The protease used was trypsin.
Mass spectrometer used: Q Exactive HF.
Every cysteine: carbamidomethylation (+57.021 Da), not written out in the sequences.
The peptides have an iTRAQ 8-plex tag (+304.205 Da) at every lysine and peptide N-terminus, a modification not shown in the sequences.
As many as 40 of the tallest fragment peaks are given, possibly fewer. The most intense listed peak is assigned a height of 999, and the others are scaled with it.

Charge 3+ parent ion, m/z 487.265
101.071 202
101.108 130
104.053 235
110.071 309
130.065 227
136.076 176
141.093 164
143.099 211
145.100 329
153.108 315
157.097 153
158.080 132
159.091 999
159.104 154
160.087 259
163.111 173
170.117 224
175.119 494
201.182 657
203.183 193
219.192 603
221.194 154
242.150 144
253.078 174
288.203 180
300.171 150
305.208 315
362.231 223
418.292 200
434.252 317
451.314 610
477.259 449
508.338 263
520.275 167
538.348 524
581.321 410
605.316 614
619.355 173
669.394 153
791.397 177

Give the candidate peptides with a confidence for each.
GDQWMSK
P(correct): 99%

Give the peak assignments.
y1 (451.314) | y2 (538.348) | y3 (669.394) | b1 (362.231) | b2 (477.259) | b3 (605.316) | b4 (791.397) | imm Q (101.071) | imm M (104.053) | imm W (159.091) | cleaved tag (305.208)

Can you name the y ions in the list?
y1, y2 and y3.

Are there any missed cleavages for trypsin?
No missed cleavages.

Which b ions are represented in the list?
b1, b2, b3 and b4.

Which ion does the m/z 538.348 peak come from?
For m/z 538.348, the assignment is y2: the last 2 residues (SK), charge 1+.